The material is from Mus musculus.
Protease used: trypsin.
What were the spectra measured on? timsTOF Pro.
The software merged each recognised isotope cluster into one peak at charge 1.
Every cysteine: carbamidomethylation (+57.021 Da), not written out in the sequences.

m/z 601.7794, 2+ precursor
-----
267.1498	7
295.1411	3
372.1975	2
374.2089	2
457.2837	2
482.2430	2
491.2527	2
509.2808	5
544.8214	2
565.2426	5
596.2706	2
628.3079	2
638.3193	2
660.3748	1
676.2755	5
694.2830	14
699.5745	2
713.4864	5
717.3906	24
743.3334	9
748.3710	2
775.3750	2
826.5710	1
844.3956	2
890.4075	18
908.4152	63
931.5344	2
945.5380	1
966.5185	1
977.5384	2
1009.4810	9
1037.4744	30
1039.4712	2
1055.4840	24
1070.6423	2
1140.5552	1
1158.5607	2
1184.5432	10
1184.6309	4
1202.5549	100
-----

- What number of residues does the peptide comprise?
  The peptide has 8 residues.

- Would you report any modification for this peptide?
  Affirmative: hydroxyisobutyrylation on K3.

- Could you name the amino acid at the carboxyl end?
  F, that is, phenylalanine.

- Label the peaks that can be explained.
  y(4) = 565.2426 | y(5) +E = 694.2830 | y(6) +K[+86.0368] = 908.4152 | y(7) +F = 1055.4840 | b(2) +FF = 295.1411 | b(3) +K[+86.0368] = 509.2808 | b(4) +E = 638.3193 | b(5) +H = 775.3750 | b(6) +D = 890.4075 | b(7) +F = 1037.4744 | y(5)-H2O = 676.2755 | a(2) = 267.1498 | a(7) = 1009.4810 | parent = 1202.5549 | FK[+86.0368]E internal = 491.2527 | K[+86.0368]EHD internal = 596.2706 | FK[+86.0368]EH internal = 628.3079

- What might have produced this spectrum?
  1. FFK[+86.0368]EHDFF | 90%

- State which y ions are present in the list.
  y4, y5, y6 and y7.

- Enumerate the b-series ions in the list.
  b2, b3, b4, b5, b6 and b7.

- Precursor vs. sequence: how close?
  The error is -0.1 ppm, given a calculated m/z of 601.7795.

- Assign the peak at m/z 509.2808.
  mz=509.2808; ion=b(3); description=the first 3 residues (FFK), charge 1+